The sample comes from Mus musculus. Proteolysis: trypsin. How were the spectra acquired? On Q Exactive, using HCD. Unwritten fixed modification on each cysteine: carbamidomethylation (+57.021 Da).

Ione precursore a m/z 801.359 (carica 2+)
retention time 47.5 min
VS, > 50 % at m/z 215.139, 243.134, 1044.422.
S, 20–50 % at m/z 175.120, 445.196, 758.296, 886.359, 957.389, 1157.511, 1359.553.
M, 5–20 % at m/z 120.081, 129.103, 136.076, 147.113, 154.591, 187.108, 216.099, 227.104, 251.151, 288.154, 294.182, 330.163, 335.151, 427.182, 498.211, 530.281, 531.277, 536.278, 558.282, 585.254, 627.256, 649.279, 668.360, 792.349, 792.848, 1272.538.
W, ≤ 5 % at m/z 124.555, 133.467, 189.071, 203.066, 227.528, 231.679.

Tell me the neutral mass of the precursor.
Neutral mass: 1600.703 Da; formula: (m/z − 1.00728) × 2.

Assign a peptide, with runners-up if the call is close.
LESDISAQMEYCR
Confidence: 99%

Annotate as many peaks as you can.
y1 +R at 175.120; y2 +C at 335.151; y3 +Y at 498.211; y4 +E at 627.256; y5 +M at 758.296; y6 +Q at 886.359; y7 +A at 957.389; y8 +S at 1044.422; y9 +I at 1157.511; y10 +D at 1272.538; y11 +S at 1359.553; b2 +LE at 243.134; b3 +S at 330.163; b4 +D at 445.196; b5 +I at 558.282; b4-H2O at 427.182; a2 at 215.139; a5 at 530.281; prec-H2O^2 at 792.349; prec-NH3^2 at 792.848; int(SD) at 203.066; Imm-Y at 136.076

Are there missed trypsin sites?
None.

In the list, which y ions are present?
y1, y2, y3, y4, y5, y6, y7, y8, y9, y10 and y11.

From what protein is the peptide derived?
Fibrinogen beta chain (Fgb, Q8K0E8), residues 202 to 214.

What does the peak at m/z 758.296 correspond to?
m/z 758.296 represents y5, namely the last 5 residues (MEYCR), charge 1+.